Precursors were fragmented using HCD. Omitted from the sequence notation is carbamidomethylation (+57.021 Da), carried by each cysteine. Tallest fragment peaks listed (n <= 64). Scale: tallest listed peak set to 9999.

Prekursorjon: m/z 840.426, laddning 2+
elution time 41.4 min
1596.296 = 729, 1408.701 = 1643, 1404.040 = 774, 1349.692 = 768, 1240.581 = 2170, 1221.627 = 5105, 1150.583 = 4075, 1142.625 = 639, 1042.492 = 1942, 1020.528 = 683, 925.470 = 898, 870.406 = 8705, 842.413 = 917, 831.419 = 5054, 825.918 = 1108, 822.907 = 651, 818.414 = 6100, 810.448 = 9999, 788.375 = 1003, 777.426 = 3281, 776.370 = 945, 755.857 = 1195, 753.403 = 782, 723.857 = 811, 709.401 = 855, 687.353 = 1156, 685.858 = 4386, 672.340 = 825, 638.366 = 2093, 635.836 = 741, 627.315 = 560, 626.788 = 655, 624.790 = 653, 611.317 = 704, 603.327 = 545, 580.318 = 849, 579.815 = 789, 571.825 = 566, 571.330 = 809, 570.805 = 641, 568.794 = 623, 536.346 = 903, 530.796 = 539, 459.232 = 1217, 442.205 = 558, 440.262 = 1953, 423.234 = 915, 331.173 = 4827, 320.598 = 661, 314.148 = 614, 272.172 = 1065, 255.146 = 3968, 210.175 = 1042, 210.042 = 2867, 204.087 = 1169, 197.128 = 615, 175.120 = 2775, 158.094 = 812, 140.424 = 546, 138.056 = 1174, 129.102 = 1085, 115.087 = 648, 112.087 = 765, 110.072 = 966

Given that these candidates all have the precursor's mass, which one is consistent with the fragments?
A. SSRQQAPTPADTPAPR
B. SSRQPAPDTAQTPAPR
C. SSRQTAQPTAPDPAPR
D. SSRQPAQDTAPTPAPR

Which one? D, SSRQPAQDTAPTPAPR. In terms of matched b and y ions, the counts are 12 for A, 12 for B, 11 for C and 18 for D.

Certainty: near certain, 99%
Peak annotations: 112.087 -> Imm-R-NH3, 158.094 -> y1-NH3, 175.120 -> y1, 255.146 -> y2-NH3, 272.172 -> y2, 314.148 -> b3-NH3, 331.173 -> b3, 423.234 -> y4-NH3, 440.262 -> y4, 442.205 -> b4-NH3, 459.232 -> b4, 611.317 -> y12++, 627.315 -> b6, 638.366 -> y6, 709.401 -> y7, 753.403 -> y14++, 810.448 -> y8, 831.419 -> precursor-H2O++, 842.413 -> a8, 870.406 -> b8, 925.470 -> y9, 1042.492 -> b10, 1221.627 -> y12, 1240.581 -> b12, 1349.692 -> y13, 1408.701 -> b14